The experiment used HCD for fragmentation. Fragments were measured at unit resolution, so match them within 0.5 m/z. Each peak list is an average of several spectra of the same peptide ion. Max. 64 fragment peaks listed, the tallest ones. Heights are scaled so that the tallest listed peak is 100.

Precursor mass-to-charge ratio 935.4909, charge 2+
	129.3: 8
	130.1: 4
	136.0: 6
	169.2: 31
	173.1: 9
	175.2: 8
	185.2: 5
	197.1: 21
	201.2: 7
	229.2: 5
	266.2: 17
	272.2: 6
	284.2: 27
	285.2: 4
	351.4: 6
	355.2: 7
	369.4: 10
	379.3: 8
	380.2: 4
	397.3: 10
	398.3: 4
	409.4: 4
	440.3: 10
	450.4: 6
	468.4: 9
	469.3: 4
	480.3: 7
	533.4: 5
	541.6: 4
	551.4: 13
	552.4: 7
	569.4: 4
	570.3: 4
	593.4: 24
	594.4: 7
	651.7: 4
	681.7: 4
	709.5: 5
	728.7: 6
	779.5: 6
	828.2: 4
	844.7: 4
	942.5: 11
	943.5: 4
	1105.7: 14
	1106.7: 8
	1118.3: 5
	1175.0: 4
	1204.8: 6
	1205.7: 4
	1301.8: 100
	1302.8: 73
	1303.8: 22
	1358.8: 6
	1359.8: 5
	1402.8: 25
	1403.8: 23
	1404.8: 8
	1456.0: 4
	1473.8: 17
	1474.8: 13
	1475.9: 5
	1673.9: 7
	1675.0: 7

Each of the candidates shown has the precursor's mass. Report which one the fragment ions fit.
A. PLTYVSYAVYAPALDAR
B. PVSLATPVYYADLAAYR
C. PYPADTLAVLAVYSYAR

Candidate B: PVSLATPVYYADLAAYR.

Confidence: firm
Assignments:
mz,ion
169.2,a2
175.2,y1
197.1,b2
266.2,b3-H2O
284.2,b3
369.4,a4
379.3,b4-H2O
397.3,b4
398.3,b4 isotope
409.4,y3
440.3,a5
450.4,b5-H2O
468.4,b5
480.3,y4
551.4,b6-H2O
569.4,b6
593.4,y5
594.4,y5 isotope
779.5,y7
942.5,y8
943.5,y8 isotope
1105.7,y9
1106.7,y9 isotope
1204.8,y10
1205.7,y10 isotope
1301.8,y11
1302.8,y11 isotope
1402.8,y12
1403.8,y12 isotope
1473.8,y13
1474.8,y13 isotope
1673.9,y15
1675.0,y15 isotope